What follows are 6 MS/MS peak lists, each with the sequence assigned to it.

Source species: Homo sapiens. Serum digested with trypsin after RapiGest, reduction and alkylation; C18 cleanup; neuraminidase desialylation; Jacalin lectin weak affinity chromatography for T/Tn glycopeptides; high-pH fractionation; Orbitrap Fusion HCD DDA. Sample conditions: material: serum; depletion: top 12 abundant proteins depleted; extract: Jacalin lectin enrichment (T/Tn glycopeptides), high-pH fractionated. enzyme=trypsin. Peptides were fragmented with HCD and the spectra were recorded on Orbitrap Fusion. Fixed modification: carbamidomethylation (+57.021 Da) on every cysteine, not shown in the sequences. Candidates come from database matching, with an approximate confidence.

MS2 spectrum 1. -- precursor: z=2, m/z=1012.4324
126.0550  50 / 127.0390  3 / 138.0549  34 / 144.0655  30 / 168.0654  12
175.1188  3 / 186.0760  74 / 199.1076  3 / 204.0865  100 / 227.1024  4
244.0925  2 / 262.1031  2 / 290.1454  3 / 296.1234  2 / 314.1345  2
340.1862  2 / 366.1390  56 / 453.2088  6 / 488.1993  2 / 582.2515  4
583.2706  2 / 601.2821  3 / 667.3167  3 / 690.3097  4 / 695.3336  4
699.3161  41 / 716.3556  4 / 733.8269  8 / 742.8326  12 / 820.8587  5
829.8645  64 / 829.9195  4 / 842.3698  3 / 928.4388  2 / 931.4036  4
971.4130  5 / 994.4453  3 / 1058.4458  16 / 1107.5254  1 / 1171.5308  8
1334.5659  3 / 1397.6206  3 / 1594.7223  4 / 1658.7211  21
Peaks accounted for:
- oxonium HexNAc fragment, 138.05
- oxonium HexNAc fragment, 144.07
- oxonium HexNAc-2H2O, 168.07
- y(1), 175.12
- oxonium HexNAc-H2O, 186.08
- internal-PE-CO, 199.11
- oxonium HexNAc, 204.09
- internal-PE, 227.10
- b(3)-H2O, 244.09
- b(3), 262.10
- y(2), 290.15
- internal-SPE-H2O, 296.12
- internal-SPE, 314.13
- internal-PEL, 340.19
- oxonium HexHexNAc, 366.14
- y(3), 453.21
- b(5), 488.20
- y(4), 582.25
- b(6)-H2O, 583.27
- b(6), 601.28
- y(11)-CH4SO^2, 667.32
- y(11)-H2O^2, 690.31
- y(5), 695.33
- y(11)^2, 699.32
- y(12)-H2O^2, 733.83
- y(12)^2, 742.83
- Y0^2, 829.86
- y(6), 842.37
- Y1^2, 931.40
- y(7), 971.41
- y(8)-CH4SO, 994.45
- y(8), 1058.45
- y(9)-CH4SO, 1107.53
- y(9), 1171.53
- y(11), 1397.62
- Y0, 1658.72
Match: SSSPELSEM[Oxidation]LEYDR with O-linked sugar of composition HexNAc1Hex1 (+365.132 Da); the site is not settled
Probability: 0.90

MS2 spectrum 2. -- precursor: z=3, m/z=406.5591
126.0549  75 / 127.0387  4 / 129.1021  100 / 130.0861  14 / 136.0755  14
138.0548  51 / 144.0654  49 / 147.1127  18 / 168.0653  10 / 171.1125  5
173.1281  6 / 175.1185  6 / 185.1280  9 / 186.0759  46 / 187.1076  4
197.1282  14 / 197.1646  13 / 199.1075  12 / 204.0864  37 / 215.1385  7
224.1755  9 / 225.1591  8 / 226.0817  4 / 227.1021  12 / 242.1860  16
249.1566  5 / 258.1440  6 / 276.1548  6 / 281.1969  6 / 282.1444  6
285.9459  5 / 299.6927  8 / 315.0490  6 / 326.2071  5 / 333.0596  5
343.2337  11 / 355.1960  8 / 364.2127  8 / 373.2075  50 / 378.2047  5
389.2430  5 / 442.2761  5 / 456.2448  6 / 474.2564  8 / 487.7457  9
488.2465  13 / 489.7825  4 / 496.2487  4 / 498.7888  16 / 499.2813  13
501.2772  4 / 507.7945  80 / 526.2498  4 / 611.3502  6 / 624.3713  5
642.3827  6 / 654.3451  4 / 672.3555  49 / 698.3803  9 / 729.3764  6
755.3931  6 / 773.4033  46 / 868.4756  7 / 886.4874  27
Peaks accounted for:
- y(1)-H2O, 129.10
- y(1)-NH3, 130.09
- oxonium HexNAc fragment, 138.05
- oxonium HexNAc fragment, 144.07
- y(1), 147.11
- oxonium HexNAc-2H2O, 168.07
- internal-TP-CO, 171.11
- oxonium HexNAc-H2O, 186.08
- y(3)^2, 187.11
- internal-LT-H2O, 197.13
- internal-TP, 199.11
- oxonium HexNAc, 204.09
- internal-LT, 215.14
- b(2)-H2O, 224.18
- b(2)-NH3, 225.16
- internal-PE, 227.10
- b(2), 242.19
- y(2)-H2O, 258.14
- y(2), 276.15
- b(3)-NH3, 326.21
- b(3), 343.23
- y(3)-H2O, 355.20
- y(3), 373.21
- y(4)-H2O, 456.24
- y(4), 474.26
- Y0^2, 507.79
- internal-PTTPE, 526.25
- b(6)-H2O, 624.37
- b(6), 642.38
- y(6)-H2O, 654.35
- y(6), 672.36
- y(7)-H2O, 755.39
- y(7), 773.40
- b(8), 868.48
- y(8), 886.49
Match: KLTPTTPEK and O-linked sugar of composition HexNAc1 (+203.079 Da), position not fixed by the fragments
Probability: 0.90

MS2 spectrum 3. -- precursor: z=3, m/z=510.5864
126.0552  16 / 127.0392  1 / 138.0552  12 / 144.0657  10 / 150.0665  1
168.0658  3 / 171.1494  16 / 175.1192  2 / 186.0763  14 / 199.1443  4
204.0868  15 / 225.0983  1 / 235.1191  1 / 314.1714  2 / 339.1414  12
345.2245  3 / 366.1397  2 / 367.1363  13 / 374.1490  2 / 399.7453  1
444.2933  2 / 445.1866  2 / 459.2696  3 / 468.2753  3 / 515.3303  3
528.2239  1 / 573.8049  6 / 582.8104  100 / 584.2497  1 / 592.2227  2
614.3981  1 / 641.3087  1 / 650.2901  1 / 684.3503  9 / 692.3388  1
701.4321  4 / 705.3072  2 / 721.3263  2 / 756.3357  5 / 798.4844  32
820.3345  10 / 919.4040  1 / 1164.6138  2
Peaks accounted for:
- oxonium HexNAc fragment, 138.06
- oxonium HexNAc fragment, 144.07
- oxonium HexNAc-2H2O, 168.07
- y(1), 175.12
- oxonium HexNAc-H2O, 186.08
- oxonium HexNAc, 204.09
- internal-HP, 235.12
- a(4), 339.14
- y(3), 345.22
- oxonium HexHexNAc, 366.14
- b(4), 367.14
- y(8)^2, 399.75
- y(4), 444.29
- y(9)-H2O^2, 459.27
- y(9)^2, 468.28
- y(5), 515.33
- Y0^2, 582.81
- y(6), 614.40
- b(7), 650.29
- Y1^2, 684.35
- y(7), 701.43
- b(8), 721.33
- y(8), 798.48
- Y0, 1164.61
Match: GGDHPS[Glycan:O-HexNAc1Hex1]VAVGIR
Probability: 0.90
Molecular formula: C63H104N18O26
Cleavages seen: 8 of 11
Residues the ladder does not order: G1-D3, G10-I11

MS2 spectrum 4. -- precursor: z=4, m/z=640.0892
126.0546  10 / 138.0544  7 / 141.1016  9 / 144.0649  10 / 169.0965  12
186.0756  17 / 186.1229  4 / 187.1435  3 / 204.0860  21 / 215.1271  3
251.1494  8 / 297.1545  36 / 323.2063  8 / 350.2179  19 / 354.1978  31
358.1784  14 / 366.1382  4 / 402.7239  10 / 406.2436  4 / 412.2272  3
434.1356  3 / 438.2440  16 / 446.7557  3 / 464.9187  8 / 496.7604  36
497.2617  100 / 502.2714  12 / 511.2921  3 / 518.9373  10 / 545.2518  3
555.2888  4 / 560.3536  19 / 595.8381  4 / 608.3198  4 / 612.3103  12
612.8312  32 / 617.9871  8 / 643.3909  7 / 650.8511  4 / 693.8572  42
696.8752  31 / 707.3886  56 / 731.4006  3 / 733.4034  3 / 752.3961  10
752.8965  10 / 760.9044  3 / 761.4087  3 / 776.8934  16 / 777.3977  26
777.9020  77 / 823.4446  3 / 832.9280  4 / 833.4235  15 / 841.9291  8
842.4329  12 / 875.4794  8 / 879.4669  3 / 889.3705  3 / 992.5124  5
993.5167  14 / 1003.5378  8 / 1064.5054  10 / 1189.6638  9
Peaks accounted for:
- oxonium HexNAc fragment, 138.05
- oxonium HexNAc fragment, 144.06
- oxonium HexNAc-H2O, 186.08
- oxonium HexNAc, 204.09
- b(2), 251.15
- internal-PAQ, 297.15
- internal-PPK, 323.21
- b(3), 350.22
- b(6)^2, 354.20
- internal-PLM[Oxidation], 358.18
- oxonium HexHexNAc, 366.14
- b(7)^2, 402.72
- b(8)^2, 438.24
- b(9)^2, 502.27
- y(9)^2, 511.29
- b(5), 560.35
- b(6)-CH4SO, 643.39
- y(12)-NH3^2, 650.85
- b(6), 707.39
- Y0^3, 731.40
- b(8), 875.48
- b(9), 1003.54
- y(11), 1189.66
Match: LHVPLM[Oxidation]PAQPAPPKPQPTTR and O-linked sugar of composition HexNAc1Hex1 (+365.132 Da), position not fixed by the fragments
Probability: 0.90

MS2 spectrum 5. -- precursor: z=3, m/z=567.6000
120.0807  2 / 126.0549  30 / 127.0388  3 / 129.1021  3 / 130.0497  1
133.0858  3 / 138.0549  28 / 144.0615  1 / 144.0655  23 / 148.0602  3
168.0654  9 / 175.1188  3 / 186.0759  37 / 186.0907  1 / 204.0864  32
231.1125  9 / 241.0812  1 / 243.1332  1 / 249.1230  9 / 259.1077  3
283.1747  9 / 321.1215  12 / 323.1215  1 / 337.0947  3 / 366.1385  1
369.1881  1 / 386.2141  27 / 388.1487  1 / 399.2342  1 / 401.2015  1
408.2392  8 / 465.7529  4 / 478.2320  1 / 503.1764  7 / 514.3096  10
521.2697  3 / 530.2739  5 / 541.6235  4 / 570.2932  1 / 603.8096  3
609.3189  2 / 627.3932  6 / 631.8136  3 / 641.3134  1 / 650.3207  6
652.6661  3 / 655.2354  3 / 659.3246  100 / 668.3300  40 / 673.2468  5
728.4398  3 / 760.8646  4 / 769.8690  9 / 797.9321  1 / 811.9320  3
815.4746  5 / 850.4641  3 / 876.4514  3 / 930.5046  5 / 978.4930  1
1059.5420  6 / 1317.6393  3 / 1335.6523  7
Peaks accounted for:
- immonium F, 120.08
- oxonium HexNAc fragment, 138.05
- oxonium HexNAc fragment, 144.07
- oxonium HexNAc-2H2O, 168.07
- y(1), 175.12
- oxonium HexNAc-H2O, 186.08
- oxonium HexNAc, 204.09
- a(2), 249.12
- b(2)-H2O, 259.11
- oxonium HexHexNAc, 366.14
- y(3)-NH3, 369.19
- y(3), 386.21
- b(3)-H2O, 388.15
- y(7)-H2O^2, 399.23
- y(7)^2, 408.24
- y(8)^2, 465.75
- b(4)-H2O, 503.18
- y(4), 514.31
- y(9)-H2O^2, 521.27
- y(9)^2, 530.27
- y(10)^2, 603.81
- y(5), 627.39
- Y0^2, 668.33
- y(6), 728.44
- Y1^2, 769.87
- y(7), 815.47
- y(8), 930.50
- y(9), 1059.54
- Y0, 1335.65
Match: EFEDSTLKPNR and O-linked sugar of composition HexNAc1Hex1 (+365.132 Da), position not fixed by the fragments
Probability: 0.90

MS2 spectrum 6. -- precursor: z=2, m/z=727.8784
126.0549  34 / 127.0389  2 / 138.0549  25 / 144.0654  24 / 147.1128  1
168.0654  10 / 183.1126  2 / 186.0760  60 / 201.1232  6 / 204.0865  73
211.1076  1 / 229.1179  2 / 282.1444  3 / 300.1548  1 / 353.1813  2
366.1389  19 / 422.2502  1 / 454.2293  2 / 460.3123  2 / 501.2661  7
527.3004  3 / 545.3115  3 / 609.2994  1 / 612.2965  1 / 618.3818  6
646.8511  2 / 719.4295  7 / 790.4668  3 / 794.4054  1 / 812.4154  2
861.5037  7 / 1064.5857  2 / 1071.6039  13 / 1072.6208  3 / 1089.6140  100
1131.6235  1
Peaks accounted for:
- oxonium HexNAc fragment, 138.05
- oxonium HexNAc fragment, 144.07
- y(1), 147.11
- oxonium HexNAc-2H2O, 168.07
- oxonium HexNAc-H2O, 186.08
- a(2), 201.12
- oxonium HexNAc, 204.09
- b(2)-H2O, 211.11
- b(2), 229.12
- b(3)-H2O, 282.14
- b(3), 300.15
- b(4)-H2O, 353.18
- oxonium HexHexNAc, 366.14
- y(9)-H2O^2, 422.25
- b(5)-H2O, 454.23
- y(4), 460.31
- Y0^2, 545.31
- b(7)-H2O, 612.30
- y(6), 618.38
- Y1^2, 646.85
- y(7), 719.43
- y(8), 790.47
- b(9)-H2O, 812.42
- y(9), 861.50
- Y0, 1089.61
Match: EVAATGTSILK with O-linked sugar of composition HexNAc1Hex1 (+365.132 Da); the site is not settled
Probability: 0.90